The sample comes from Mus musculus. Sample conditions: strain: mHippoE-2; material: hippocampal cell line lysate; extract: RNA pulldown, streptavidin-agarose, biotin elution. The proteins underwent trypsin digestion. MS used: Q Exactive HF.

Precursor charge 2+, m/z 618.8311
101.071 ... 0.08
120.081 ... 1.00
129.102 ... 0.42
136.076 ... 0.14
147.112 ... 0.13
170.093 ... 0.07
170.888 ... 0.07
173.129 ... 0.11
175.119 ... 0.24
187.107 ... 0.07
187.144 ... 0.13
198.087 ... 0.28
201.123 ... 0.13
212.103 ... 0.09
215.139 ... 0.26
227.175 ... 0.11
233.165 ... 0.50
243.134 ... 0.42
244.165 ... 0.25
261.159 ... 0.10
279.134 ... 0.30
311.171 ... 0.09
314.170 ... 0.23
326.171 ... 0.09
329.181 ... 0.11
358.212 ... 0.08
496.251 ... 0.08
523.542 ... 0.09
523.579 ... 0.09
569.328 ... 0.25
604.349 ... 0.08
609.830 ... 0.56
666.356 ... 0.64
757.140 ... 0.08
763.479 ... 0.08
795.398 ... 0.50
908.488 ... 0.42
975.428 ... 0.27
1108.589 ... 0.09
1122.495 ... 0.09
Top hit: QSILEGLSFSR
ID confidence: 0.99
PTMs: none
Molecular formula: C54H89N15O18
Bond coverage: 6 of 10
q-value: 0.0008
Order not fixed by the main ion series: S2-I3, G6-L7, S8-S10
Ions assigned:
y1: 175.119
y4: 496.251
y6: 666.356
y7: 795.398
y8: 908.488
y10: 1108.589
b3: 329.181
b2-18: 198.087
b3-18: 311.171
a1: 101.071
parent-18^2: 609.830
internal SI-28: 173.129
internal SI: 201.123
internal LE-28: 215.139
internal IL: 227.175
internal LE: 243.134
F immonium: 120.081